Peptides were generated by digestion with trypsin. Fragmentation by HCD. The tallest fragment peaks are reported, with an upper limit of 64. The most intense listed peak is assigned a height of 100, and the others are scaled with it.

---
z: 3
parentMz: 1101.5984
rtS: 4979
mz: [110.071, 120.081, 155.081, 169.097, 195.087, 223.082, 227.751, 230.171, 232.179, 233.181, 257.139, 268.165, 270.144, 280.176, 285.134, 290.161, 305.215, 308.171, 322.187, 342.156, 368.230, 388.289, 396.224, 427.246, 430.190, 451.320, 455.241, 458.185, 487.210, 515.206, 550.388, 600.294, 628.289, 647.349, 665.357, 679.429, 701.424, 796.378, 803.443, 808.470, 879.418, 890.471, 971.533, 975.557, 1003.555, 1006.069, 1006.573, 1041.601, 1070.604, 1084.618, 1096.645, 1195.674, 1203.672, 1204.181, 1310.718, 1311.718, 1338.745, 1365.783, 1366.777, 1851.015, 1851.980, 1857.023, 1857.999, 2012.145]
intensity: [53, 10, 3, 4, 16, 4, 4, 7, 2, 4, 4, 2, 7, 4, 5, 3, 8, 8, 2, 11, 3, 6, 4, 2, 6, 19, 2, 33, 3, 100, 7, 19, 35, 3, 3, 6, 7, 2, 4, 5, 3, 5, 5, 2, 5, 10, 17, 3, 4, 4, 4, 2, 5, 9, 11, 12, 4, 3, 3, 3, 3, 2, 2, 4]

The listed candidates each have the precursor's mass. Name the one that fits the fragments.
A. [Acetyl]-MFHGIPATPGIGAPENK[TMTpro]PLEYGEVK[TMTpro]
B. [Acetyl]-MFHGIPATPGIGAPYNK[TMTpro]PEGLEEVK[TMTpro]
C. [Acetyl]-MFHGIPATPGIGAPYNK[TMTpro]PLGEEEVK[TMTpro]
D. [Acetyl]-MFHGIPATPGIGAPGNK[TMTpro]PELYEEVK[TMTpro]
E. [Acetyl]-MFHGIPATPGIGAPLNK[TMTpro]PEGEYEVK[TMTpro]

Candidate D. Matched fragment ions of the b and y series: 10 for A, 11 for B, 11 for C, 13 for D and 11 for E.

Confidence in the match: confident
Assigned peaks:
451.32 y1
550.39 y2
679.43 y3
808.47 y4
971.53 y5
1084.62 y6
1310.72 y8
1006.07 y12++
1203.67 y17++
458.19 b3
515.21 b4
628.29 b5
796.38 b7
396.22 y4-NH3++
647.35 y8-NH3++
879.42 b8-H2O
430.19 a3
487.21 a4
600.29 a5
155.08 int. PG
169.10 int. PA
195.09 int. HG
257.14 int. FH-CO
268.17 int. GIP
270.14 int. PAT
285.13 int. FH
308.17 int. HGI
342.16 int. FHG
455.24 int. FHGI
701.42 int. PGNK[TMTpro]
110.07 H immonium
120.08 F immonium
305.22 intact tag
1006.57 y12++ M+1
1204.18 y17++ M+1
1311.72 y8 M+1